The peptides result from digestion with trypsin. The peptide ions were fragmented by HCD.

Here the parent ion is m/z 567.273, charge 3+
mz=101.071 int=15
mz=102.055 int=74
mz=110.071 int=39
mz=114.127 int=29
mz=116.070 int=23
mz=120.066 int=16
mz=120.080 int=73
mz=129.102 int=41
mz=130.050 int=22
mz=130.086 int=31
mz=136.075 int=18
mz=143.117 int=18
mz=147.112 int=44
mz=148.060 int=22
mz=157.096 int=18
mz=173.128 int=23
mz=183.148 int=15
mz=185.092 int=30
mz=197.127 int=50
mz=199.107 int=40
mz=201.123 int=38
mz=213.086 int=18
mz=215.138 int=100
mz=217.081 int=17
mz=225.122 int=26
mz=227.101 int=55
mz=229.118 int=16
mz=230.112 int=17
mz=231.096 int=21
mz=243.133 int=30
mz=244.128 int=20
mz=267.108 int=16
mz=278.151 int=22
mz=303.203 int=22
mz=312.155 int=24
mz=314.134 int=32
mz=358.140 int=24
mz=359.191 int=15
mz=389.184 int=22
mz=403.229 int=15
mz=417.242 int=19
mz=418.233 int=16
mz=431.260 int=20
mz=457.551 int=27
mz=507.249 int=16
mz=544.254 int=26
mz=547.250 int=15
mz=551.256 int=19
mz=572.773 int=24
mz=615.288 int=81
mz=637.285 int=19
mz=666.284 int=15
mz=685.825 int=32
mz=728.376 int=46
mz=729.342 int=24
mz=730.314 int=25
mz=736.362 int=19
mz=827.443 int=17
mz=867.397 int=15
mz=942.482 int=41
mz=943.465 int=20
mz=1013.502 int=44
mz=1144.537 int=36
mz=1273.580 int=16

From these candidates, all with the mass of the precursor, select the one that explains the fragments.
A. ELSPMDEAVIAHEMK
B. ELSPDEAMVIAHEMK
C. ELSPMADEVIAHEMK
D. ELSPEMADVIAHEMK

D fits best.

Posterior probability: 0.99
Peak identities:
ion	m/z
a1	102.06
immonium H	110.07
y1-H2O	129.10
y1-NH3	130.09
y1	147.11
internal SP-CO	157.10
internal LS-CO	173.13
internal SP	185.09
internal PE-CO	199.11
internal LS	201.12
a2	215.14
b2-H2O	225.12
internal PE	227.10
b2	243.13
internal HE	267.11
y2	278.15
b3-H2O	312.16
internal SPE	314.13
internal PEM	358.14
y3-H2O	389.18
y12³⁺	457.55
y9²⁺	507.25
y4	544.25
y10²⁺	572.77
y5	615.29
y12²⁺	685.83
y6	728.38
y13²⁺	729.34
y7	827.44
y8	942.48
y9	1013.50
y10	1144.54
y11	1273.58